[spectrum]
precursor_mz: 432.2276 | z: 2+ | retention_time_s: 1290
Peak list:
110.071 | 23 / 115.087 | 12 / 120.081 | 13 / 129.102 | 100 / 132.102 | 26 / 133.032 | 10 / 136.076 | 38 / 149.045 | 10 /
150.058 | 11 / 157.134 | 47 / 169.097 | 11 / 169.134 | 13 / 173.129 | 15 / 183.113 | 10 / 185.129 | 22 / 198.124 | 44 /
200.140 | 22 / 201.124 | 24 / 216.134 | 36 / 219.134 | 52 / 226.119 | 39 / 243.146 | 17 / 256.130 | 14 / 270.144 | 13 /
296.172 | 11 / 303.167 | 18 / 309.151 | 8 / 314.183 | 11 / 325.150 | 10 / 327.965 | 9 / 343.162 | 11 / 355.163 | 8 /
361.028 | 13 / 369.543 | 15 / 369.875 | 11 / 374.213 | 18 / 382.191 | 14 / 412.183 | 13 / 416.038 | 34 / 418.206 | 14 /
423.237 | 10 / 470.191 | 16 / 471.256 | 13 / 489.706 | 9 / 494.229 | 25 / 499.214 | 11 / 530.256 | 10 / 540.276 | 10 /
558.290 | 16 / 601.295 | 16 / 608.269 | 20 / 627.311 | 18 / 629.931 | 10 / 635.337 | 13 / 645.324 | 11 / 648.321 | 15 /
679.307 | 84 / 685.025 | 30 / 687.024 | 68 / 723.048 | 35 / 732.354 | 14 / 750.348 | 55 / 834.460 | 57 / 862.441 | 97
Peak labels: y1 (132.102), b2-H2O (198.124), y2-H2O (201.124), b2 (216.134), y2 (219.134), b3 (303.167), b5 (471.256), b6-H2O (540.276), b6 (558.290), b7-H2O (627.311), b7 (645.324), y7 (648.321), b8 (732.354)
Proposed sequence: SKSPASSSL
Confidence: near certain, 99%
Not ruled out: none
Mods: none
Mass error: +1.2 ppm
Explained intensity: 20%
From protein: Tensin-1 (TNS1, Q9HBL0)
Location: 936-944
Neutral mass: 862.441 Da
Stretches of unproven order: S1-K2, P4-A5

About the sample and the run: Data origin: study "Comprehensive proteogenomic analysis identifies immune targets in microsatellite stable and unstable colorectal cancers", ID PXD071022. Sample: Homo sapiens. The sample: material: primary tumor tissue (colon); clinical group: colorectal adenocarcinoma; extract: HLA class I peptides (W6/32 immunoprecipitation). Keep in mind that nobody digested this sample with a protease before measuring it. What were the spectra measured on? Orbitrap Ascend.